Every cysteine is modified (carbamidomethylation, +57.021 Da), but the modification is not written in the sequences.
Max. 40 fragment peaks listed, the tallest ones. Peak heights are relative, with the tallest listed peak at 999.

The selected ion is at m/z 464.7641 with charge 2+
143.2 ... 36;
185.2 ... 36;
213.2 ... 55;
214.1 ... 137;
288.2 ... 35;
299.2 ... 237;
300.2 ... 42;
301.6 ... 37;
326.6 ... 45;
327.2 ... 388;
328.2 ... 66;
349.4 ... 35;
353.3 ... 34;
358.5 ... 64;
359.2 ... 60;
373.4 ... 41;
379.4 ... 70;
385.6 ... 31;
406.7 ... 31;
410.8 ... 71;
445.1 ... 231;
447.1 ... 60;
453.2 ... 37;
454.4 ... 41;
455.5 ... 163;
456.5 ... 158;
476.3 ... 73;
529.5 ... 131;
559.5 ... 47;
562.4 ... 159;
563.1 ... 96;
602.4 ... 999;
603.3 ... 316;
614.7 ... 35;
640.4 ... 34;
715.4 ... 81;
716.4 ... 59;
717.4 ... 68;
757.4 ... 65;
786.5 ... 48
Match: AAAIPGVSSR (probable)
Mods: none; Chemical formula: C39H69N13O13; Theoretical neutral mass: 927.5138 Da; Mass error: -0.1 ppm; From protein: S1 motif domain-containing protein (CHLRE_09g403182v5, A0A2K3DF59); Residues: 208-217; Observed mass: 927.514 Da; Order not shown by the fragments: P5-R10
Peaks accounted for:
| m/z | ion |
|---|---|
| 602.4 | y6 |
| 327.2 | b4 |
| 603.3 | y6 13C |
| 299.2 | a4 |
| 562.4 | b7-H2O |
| 214.1 | b3 |
| 715.4 | y7 |
| 786.5 | y8 |
| 143.2 | b2 |

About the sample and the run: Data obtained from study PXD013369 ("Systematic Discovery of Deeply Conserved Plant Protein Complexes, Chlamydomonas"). Biological source: Chlamydomonas reinhardtii. Sample details: run type: fraction series; strain: UTEX 2337 (cell wall-less); material: whole cells; extract: nuclear extract (CelLytic PN kit); method: size exclusion fractionation (BioSep-SEC-s4000), Orbitrap Fusion; fraction: 27. The digest was prepared with trypsin. Low-resolution MS/MS; allow 0.5 m/z on fragment masses.